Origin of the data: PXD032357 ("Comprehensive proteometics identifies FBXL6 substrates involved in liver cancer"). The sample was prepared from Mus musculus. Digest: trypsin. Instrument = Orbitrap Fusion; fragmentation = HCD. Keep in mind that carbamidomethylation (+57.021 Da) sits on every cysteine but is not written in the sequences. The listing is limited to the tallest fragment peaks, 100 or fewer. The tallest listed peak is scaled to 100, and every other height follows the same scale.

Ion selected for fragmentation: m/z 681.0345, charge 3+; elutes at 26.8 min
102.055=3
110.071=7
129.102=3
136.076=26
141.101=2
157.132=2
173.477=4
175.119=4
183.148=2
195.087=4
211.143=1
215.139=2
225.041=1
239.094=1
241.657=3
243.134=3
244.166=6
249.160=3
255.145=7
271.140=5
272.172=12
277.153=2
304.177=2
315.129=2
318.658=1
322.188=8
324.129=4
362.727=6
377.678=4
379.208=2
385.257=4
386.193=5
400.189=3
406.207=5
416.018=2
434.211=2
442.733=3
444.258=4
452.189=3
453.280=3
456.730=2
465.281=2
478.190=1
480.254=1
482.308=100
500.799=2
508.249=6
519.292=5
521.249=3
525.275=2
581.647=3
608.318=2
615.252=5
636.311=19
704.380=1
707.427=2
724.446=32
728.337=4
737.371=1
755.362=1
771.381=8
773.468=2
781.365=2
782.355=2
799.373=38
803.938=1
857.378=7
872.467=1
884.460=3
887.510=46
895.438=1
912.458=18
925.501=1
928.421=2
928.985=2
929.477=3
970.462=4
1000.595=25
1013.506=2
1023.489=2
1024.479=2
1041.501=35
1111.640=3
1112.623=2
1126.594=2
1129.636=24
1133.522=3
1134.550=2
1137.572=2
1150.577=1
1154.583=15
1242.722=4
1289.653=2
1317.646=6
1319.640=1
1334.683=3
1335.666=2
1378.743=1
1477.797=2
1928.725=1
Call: ALHGEQYLELYK[GG]PLPR, 0.99
Precursor mass error: +1.2 ppm
Intensity explained: 84%
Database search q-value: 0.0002
From protein: Peroxisomal multifunctional enzyme type 2 (Hsd17b4, P51660)
Measured neutral mass: 2040.082 Da
Order not shown by the fragments: A1-L2
Ions assigned: y(1) (175.119), y(2) (272.172), y(3) (385.257), y(4) (482.308), y(4)++ (241.657), y(5) (724.446), y(5)++ (362.727), y(6) (887.510), y(6)++ (444.258), y(7) (1000.595), y(7)++ (500.799), y(8) (1129.636), y(9) (1242.722), y(14)++ (928.985), b(3) (322.188), b(4) (379.208), b(5) (508.249), b(6) (636.311), b(6)++ (318.658), b(7) (799.373), b(7)++ (400.189), b(8) (912.458), b(8)++ (456.730), b(9) (1041.501), b(9)++ (521.249), b(10) (1154.583), b(11) (1317.646), y(2)-NH3 (255.145), y(4)-NH3 (465.281), y(5)-NH3 (707.427), b(3)-H2O (304.177), b(7)-H2O (781.365), b(8)-NH3 (895.438), b(9)-H2O (1023.489), b(9)-NH3 (1024.479), a(2) (157.132), a(5) (480.254), a(6) (608.318), a(7) (771.381), a(8) (884.460), a(9) (1013.506), a(10) (1126.594), a(11) (1289.653), int(PL-CO) (183.148), int(HG) (195.087), int(PL) (211.143), int(LE-CO) (215.139), int(LE) (243.134), int(YL-CO) (249.160), int(YL) (277.153), int(GEQ) (315.129), int(HGE) (324.129), int(YK[GG]) (406.207), int(HGEQ) (452.189), int(K[GG]PL) (453.280), int(GEQY) (478.190), int(LYK[GG]) (519.292), imm(E) (102.055), imm(H) (110.071), imm(Y) (136.076)